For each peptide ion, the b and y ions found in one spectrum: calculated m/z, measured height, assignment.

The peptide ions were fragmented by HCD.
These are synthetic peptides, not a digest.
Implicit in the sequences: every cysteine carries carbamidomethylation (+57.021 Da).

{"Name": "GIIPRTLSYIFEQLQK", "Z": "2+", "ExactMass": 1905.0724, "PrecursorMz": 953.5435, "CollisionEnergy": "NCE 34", "msms": [[147.11, 28, "y1+"], [171.11, 9, "b2+"], [275.17, 34, "y2+"], [284.20, 6, "b3+"], [388.26, 28, "y3+"], [501.29, 13, "b9++"], [516.31, 16, "y4+"], [557.83, 9, "b10++"], [631.37, 11, "b11++"], [638.40, 7, "b6+"], [645.36, 8, "y5+"], [792.43, 15, "y6+"], [811.95, 14, "y13++"], [838.51, 13, "b8+"], [1001.58, 58, "b9+"], [1114.66, 100, "b10+"], [1155.60, 9, "y9+"], [1261.73, 46, "b11+"], [1390.77, 87, "b12+"], [1518.83, 53, "b13+"], [1622.89, 10, "y13+"], [1631.92, 33, "b14+"], [1759.97, 13, "b15+"]]}

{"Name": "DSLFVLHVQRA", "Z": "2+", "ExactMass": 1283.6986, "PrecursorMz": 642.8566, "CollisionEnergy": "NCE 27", "msms": [[203.07, 10, "b2+"], [246.16, 10, "y2+"], [305.67, 10, "y5++"], [316.15, 45, "b3+"], [362.22, 13, "y6++"], [374.21, 26, "y3+"], [411.75, 19, "y7++"], [456.25, 3, "b8++"], [463.22, 55, "b4+"], [473.28, 39, "y4+"], [485.29, 52, "y8++"], [541.83, 26, "y9++"], [562.29, 29, "b5+"], [585.34, 29, "y10++"], [598.33, 23, "b10++"], [610.34, 100, "y5+"], [675.37, 10, "b6+"], [723.43, 90, "y6+"], [812.43, 10, "b7+"], [822.49, 48, "y7+"], [911.50, 6, "b8+"], [969.56, 26, "y8+"]]}

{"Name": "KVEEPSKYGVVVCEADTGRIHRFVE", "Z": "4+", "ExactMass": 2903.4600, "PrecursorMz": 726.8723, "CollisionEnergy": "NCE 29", "msms": [[148.06, 36, "y1+"], [228.17, 15, "b2+"], [357.21, 8, "b3+"], [481.25, 6, "b8++"], [486.26, 23, "b4+"], [530.59, 4, "y13+++"], [557.81, 70, "y9++"], [559.30, 15, "b10++"], [608.83, 15, "b11++"], [615.32, 6, "y10++"], [650.84, 21, "y11++"], [670.34, 25, "b6+"], [687.36, 8, "y5+"], [702.35, 6, "b19+++"], [715.36, 26, "y12++"], [795.38, 87, "y13++"], [798.44, 11, "b7+"], [807.08, 40, "y21+++"], [844.91, 100, "y14++"], [893.11, 28, "y23+++"], [894.45, 75, "y15++"], [895.94, 11, "b16++"], [926.13, 19, "y24+++"], [943.98, 23, "y16++"], [961.50, 8, "b8+"], [972.49, 51, "y17++"], [1054.02, 45, "y18++"], [1210.11, 8, "y21++"]]}